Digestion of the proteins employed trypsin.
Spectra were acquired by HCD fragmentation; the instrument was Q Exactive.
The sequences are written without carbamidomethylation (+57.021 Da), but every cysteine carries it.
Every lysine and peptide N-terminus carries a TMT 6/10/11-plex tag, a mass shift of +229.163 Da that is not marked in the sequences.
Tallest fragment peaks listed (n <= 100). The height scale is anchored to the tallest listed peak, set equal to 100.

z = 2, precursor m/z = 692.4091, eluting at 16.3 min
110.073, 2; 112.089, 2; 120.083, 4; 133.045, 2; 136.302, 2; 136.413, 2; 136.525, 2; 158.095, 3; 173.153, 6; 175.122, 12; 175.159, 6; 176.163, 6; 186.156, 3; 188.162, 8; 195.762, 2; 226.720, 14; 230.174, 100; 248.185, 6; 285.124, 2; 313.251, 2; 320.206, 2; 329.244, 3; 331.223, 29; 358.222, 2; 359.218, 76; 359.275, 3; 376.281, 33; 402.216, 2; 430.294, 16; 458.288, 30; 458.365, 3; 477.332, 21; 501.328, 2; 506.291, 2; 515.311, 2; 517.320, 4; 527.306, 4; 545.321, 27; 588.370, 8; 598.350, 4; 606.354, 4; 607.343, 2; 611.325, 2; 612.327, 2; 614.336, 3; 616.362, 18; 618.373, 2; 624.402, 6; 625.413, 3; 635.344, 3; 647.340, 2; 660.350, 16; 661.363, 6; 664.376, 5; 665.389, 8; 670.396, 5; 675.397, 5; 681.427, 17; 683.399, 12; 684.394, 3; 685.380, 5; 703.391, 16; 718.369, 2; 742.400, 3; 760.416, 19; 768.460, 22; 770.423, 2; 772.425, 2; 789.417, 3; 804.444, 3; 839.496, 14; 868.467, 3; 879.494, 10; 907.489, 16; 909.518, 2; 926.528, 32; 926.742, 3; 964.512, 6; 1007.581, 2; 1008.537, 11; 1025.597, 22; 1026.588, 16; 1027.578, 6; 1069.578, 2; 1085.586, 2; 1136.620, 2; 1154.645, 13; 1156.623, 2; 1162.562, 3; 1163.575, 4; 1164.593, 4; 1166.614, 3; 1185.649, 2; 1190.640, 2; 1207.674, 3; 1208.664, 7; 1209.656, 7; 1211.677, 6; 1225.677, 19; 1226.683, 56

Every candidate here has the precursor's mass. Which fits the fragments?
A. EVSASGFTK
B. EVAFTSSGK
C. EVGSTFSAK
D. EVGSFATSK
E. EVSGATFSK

Answer: A
Matched b and y fragment ions: 16 for A, 7 for B, 9 for C, 7 for D and 8 for E.

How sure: confident
Identified fragments: 230.174 whole tag, 359.218 b1, 376.281 y1, 926.528 y7, 458.288 b2, 331.223 a1, 545.321 b3, 768.460 y5, 1025.597 y8, 477.332 y2, 760.416 b6, 616.362 b4, 681.427 y4, 703.391 b5, 1026.588 y8 isotope, 907.489 b7, 430.294 a2, 839.496 y6, 683.399 precursor-H2O++, 1008.537 b8, 879.494 a7, 588.370 a4, 624.402 y3, 1027.578 y8 2nd isotope, 675.397 a5, 685.380 b5-H2O, 527.306 b3-H2O, 598.350 b4-H2O, 120.083 immonium F, 625.413 y3 isotope, 742.400 b6-H2O, 1007.581 y8-H2O